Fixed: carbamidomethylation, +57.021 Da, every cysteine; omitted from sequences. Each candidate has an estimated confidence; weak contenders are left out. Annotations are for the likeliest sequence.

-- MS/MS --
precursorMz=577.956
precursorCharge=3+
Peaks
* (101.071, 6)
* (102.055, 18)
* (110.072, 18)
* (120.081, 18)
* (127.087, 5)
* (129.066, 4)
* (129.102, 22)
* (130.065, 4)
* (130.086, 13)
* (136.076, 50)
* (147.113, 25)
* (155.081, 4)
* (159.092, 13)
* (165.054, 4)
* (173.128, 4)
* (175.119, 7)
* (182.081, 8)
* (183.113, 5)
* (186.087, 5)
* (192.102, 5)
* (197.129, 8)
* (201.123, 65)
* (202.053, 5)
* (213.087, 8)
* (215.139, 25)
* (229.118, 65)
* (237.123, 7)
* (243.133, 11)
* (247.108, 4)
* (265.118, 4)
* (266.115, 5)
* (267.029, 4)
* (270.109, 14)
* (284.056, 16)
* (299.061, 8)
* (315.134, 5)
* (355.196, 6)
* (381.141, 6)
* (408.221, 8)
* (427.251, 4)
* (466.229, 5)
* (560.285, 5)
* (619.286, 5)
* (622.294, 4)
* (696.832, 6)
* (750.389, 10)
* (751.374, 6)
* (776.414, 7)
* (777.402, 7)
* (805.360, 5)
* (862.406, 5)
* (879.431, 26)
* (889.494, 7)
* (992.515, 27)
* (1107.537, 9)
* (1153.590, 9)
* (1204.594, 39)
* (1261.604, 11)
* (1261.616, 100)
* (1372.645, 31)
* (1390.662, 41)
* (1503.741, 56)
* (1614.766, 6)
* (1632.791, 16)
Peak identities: 147.113: y1 | 408.221: y4 | 750.389: y7 | 879.431: y8 | 992.515: y9 | 1107.537: y10 | 1204.594: y11 | 1261.616: y12 | 1390.662: y13 | 1503.741: y14 | 1632.791: y15 | 229.118: b2 | 129.102: y1-H2O | 130.086: y1-NH3 | 862.406: y8-NH3 | 1372.645: y13-H2O | 1614.766: y15-H2O | 201.123: a2 | 127.087: internal GP-CO | 155.081: internal GP | 213.087: internal PD | 215.139: internal EI-CO | 243.133: internal EI | 270.109: internal GPD | 102.055: Imm-E | 120.081: Imm-F
Proposed peptides:
1. VEIEGPDIEGREGGFK	very high
Modifications: none
Calculated monoisotopic mass: 1730.8475 Da
Explained intensity: 70%
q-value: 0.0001
Protein match: AHNAK nucleoprotein (ahnak, F1QZ50)
Organism: Danio rerio
Order not shown by the fragments: G10-E12, G13-F15

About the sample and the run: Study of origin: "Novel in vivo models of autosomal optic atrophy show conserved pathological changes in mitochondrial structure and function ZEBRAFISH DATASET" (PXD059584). This sample is of Danio rerio origin. Recorded for this sample: material: larval heads. Digest: trypsin. These spectra were measured on Q Exactive. Fragment m/z values are singly charged equivalents where a charge could be assigned, and as recorded otherwise.